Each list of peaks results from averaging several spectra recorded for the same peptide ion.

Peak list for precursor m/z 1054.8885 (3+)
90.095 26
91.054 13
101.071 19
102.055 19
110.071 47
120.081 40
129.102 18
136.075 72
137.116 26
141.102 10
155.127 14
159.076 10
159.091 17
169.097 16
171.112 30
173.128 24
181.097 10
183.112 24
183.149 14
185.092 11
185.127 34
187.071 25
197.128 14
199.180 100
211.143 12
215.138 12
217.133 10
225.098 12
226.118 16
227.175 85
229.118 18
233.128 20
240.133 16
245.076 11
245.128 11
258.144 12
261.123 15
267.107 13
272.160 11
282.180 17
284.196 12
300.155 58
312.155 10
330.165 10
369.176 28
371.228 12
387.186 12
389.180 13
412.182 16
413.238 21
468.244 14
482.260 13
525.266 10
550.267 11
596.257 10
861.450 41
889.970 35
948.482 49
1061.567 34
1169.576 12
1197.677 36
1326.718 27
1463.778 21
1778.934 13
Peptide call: ILIGEVTVVDESEPFAHEK[Label:13C(6)15N(2)]LSPTLAMYR[Label:13C(6)15N(4)]
Assignment confidence: fairly high, 90%
PTMs: a heavy SILAC label on K19 and a heavy SILAC label on R28; Molecular formula: C130[13C]12H226N28[15N]6O44S; Calculated mass: 3161.6438 Da; Species: Escherichia coli; Residues whose order the peaks leave open: I3-V8, V9-E13, P14-A16, P22-L24, A25-Y27
Fragment matches:
90.095 26 unassigned
91.054 13 unassigned
101.071 19 unassigned
102.055 19 imm E
110.071 47 imm H
120.081 40 imm F
129.102 18 unassigned
136.075 72 imm Y
137.116 26 unassigned
141.102 10 unassigned
155.127 14 unassigned
159.076 10 internal-GE-CO
159.091 17 unassigned
169.097 16 unassigned
171.112 30 internal-IG
173.128 24 unassigned
181.097 10 unassigned
183.112 24 unassigned
183.149 14 unassigned
185.092 11 internal-SP
185.127 34 y1
187.071 25 internal-GE
197.128 14 internal-TL-H2O
199.180 100 a2
211.143 12 unassigned
215.138 12 internal-TL
217.133 10 internal-PF-CO
225.098 12 unassigned
226.118 16 unassigned
227.175 85 b2
229.118 18 internal-EV
233.128 20 unassigned
240.133 16 unassigned
245.076 11 internal-DE
245.128 11 internal-PF
258.144 12 unassigned
261.123 15 unassigned
267.107 13 internal-HE
272.160 11 unassigned
282.180 17 unassigned
284.196 12 internal-LIG
300.155 58 internal-IGE
312.155 10 internal-EVT-H2O
330.165 10 internal-EVT
369.176 28 unassigned
371.228 12 unassigned
387.186 12 internal-GEVT
389.180 13 unassigned
412.182 16 unassigned
413.238 21 internal-LIGE
468.244 14 unassigned
482.260 13 unassigned
525.266 10 unassigned
550.267 11 y4
596.257 10 unassigned
861.450 41 y7
889.970 35 y15++
948.482 49 y8
1061.567 34 y9
1169.576 12 y20++
1197.677 36 y10
1326.718 27 y11
1463.778 21 y12
1778.934 13 y15

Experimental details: The sample analysed here came from Escherichia coli. Fragmented by HCD.